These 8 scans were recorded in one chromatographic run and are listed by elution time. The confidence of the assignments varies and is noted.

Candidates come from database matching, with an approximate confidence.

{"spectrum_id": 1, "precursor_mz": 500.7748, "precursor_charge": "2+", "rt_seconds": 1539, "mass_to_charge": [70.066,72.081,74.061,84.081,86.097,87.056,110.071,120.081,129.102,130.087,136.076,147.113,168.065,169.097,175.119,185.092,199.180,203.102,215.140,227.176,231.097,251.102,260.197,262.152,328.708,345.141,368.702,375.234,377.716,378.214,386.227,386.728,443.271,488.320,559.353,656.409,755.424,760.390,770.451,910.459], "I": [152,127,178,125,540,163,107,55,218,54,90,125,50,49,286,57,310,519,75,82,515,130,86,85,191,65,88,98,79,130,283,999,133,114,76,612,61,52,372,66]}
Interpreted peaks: {"y1 +R": 175.119, "y2 +S": 262.152, "y3 +I": 375.234, "y4 +L": 488.320, "y5 +A": 559.353, "y6 +P": 656.409, "y6(2+)": 328.708, "y7 +N": 770.451, "b2 +TE": 231.097, "b3 +N": 345.141, "a1": 74.061, "a2": 203.102, "int. PA": 169.097, "int. LI-CO": 199.180, "int. LI": 227.176, "P immonium": 70.066, "L/I immonium": 86.097, "N immonium": 87.056}
Possible identities: {"TENPALISR": "99%"}
Calculated monoisotopic mass: 999.5349 Da
Matched intensity: 58%
Order taken from the database: T1-E2

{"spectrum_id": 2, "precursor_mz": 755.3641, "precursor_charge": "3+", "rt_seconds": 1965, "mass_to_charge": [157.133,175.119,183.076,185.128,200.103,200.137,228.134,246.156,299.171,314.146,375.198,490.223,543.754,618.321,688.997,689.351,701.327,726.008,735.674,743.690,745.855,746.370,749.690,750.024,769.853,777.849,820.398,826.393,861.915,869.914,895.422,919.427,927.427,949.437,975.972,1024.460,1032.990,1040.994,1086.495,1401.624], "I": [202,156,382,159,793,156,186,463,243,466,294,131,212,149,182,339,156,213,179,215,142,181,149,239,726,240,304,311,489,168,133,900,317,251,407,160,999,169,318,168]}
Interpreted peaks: no ion series assigned
Possible identities: not identified

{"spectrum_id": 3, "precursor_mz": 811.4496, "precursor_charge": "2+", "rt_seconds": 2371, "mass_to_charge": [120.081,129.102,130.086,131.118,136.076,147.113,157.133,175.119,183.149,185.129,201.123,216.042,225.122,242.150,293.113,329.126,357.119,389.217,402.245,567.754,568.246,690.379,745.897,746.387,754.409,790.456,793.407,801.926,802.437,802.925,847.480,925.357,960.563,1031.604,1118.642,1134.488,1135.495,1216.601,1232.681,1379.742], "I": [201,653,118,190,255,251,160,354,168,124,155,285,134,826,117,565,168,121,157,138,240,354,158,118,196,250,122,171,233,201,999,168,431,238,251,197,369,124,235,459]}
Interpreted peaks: {"y1 +R": 175.119, "y4 +GGL": 402.245, "y7 +PYK": 790.456, "y8 +G": 847.480, "y9 +I": 960.563, "y10 +A": 1031.604, "y11 +S": 1118.642, "y12 +N": 1232.681, "y13 +F": 1379.742, "y13(2+)": 690.379, "y14(2+) +Q": 754.409, "b2 +IQ": 242.150, "b3 +F": 389.217, "y14-NH3(2+)": 745.897, "b2-NH3": 225.122, "parent-NH3(2+)": 802.437, "int. AI-CO": 157.133, "int. AI": 185.129, "F immonium": 120.081, "Y immonium": 136.076}
Possible identities: {"IQFNSAIGPYKGGLR selected as M+1": "99%"}
Calculated monoisotopic mass: 1619.8784 Da
Matched intensity: 58%
Order taken from the database: P9-K11, G12-L14

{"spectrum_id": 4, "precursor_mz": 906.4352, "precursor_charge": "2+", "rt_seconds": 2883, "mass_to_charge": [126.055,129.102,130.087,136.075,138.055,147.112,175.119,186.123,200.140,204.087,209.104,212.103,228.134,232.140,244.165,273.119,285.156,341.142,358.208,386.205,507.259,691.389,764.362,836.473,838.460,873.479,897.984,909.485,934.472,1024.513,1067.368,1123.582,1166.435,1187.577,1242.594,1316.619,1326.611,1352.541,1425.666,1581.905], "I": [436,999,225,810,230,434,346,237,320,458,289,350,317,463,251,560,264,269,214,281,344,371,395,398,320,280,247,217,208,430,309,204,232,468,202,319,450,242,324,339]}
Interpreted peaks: {"y1 +K": 147.112, "y8": 934.472, "y11 +DNY": 1326.611, "y12 +V": 1425.666, "b3 +SAN": 273.119, "b4 +I": 386.205, "y1-H2O": 129.102, "y1-NH3": 130.087, "a4": 358.208, "Y immonium": 136.075}
Possible identities: {"SANIVDNYSELTEVEK selected as M+1": "80%"}

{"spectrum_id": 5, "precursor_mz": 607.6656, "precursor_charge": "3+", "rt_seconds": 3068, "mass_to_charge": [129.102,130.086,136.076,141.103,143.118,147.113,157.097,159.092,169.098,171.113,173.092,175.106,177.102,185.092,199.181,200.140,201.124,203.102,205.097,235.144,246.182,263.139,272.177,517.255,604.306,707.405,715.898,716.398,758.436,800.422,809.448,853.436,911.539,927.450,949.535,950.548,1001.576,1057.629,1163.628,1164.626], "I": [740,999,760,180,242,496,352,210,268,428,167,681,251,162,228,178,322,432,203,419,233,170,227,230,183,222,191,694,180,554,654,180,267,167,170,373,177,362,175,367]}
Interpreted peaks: {"y1 +K": 147.113, "y2 +V": 246.182, "y9": 1057.629, "y12(2+) +ENI": 707.405, "y14(2+) +GF": 809.448, "b2 +TT": 203.102, "y1-H2O": 129.102, "y1-NH3": 130.086, "b2-H2O": 185.092, "a2": 175.106}
Possible identities: {"TTGFENIDELNKVLVK selected as M+1": "90%"}
Calculated monoisotopic mass: 1818.9727 Da
Matched intensity: 37%
Order taken from the database: G3-F4, E5-I7, D8-L14

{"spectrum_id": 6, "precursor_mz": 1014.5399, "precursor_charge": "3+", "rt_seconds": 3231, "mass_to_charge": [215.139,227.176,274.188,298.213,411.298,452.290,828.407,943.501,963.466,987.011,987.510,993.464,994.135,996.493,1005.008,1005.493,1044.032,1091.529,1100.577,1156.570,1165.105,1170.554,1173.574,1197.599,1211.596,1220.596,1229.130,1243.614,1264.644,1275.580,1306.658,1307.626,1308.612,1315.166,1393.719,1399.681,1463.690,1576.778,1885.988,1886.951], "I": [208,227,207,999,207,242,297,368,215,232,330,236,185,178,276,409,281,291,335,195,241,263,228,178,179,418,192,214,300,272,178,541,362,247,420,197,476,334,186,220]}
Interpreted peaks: {"y8": 963.466, "y10 +GA": 1091.529, "y14": 1463.690, "y15 +L": 1576.778, "y18 +PVI": 1885.988, "y18(2+)": 943.501, "y19(2+) +S": 987.011, "y20(2+) +N": 1044.032, "y21(2+) +L": 1100.577, "y22(2+) +E": 1165.105, "y23(2+) +Q": 1229.130, "y24(2+) +A": 1264.644, "y25(2+) +T": 1315.166, "b3 +AIL": 298.213, "b4 +L": 411.298, "y22-NH3(2+)": 1156.570, "y25-NH3(2+)": 1306.658, "int. LT": 215.139, "int. IL": 227.176, "y19(2+) 13C": 987.510}
Possible identities: {"AILLTAQELNSPVILGVSEGAGKYM[Oxidation]TGYK selected as M+2": "90%"}
Calculated monoisotopic mass: 3038.5998 Da
Matched intensity: 52%
Order taken from the database: A1-L3, P12-I14, G16-E19, G20-A21, G22-K29

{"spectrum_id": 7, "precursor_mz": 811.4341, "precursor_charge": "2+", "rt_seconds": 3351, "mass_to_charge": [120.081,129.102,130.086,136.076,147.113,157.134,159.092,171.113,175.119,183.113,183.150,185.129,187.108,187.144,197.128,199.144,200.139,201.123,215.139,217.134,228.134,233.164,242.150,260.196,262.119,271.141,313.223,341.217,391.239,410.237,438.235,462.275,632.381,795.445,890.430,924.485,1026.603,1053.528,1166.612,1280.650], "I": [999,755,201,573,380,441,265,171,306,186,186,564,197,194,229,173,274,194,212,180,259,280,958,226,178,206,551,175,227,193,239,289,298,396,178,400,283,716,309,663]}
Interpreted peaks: {"y1 +K": 147.113, "y2 +L": 260.196, "y3 +M": 391.239, "y4 +A": 462.275, "y6 +GL": 632.381, "y7 +Y": 795.445, "y8 +E": 924.485, "y9 +E": 1053.528, "y10 +L": 1166.612, "y11 +N": 1280.650, "b2 +LA": 185.129, "b3 +G": 242.150, "b4 +V": 341.217, "y1-H2O": 129.102, "y1-NH3": 130.086, "b5-NH3": 438.235, "a2": 157.134, "a4": 313.223, "int. GL": 171.113, "int. NL-CO": 200.139, "int. NL": 228.134, "int. GVN": 271.141, "Y immonium": 136.076}
Possible identities: {"LAGVNLEEYGLAMLK selected as M+1": "99%"}
Calculated monoisotopic mass: 1619.8593 Da
Matched intensity: 68%
Order taken from the database: L1-A2, G10-L11

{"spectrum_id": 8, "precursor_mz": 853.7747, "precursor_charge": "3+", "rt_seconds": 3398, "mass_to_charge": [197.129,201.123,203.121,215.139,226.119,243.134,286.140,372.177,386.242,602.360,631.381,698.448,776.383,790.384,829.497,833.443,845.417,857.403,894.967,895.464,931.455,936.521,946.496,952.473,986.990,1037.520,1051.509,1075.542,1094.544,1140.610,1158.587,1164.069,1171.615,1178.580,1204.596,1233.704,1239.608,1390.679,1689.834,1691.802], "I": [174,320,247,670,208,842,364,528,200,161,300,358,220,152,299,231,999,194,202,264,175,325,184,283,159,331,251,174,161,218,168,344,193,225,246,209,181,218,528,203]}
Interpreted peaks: {"y6": 631.381, "y8 +SD": 833.443, "y10 +EL": 1075.542, "y11 +E": 1204.596, "y12 +W": 1390.679, "y15 +PTT": 1689.834, "y15(2+)": 845.417, "y16(2+) +V": 894.967, "y17(2+) +D": 952.473, "y19(2+) +GI": 1037.520, "y21(2+) +EL": 1158.587, "b2 +LE": 243.134, "b3 +E": 372.177, "y2-NH3": 201.123, "a2": 215.139, "int. VP": 197.129, "int. GID": 286.140, "y16(2+) 13C": 895.464}
Possible identities: {"LEELGIDVPTTWEELSDAVDKAK selected as M+1": "99%"}
Calculated monoisotopic mass: 2557.2799 Da
Matched intensity: 58%
Order taken from the database: L1-E2, G5-I6, P9-T11, E14-L15, S16-D17, A18-K23

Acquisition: Proteins were digested with trypsin.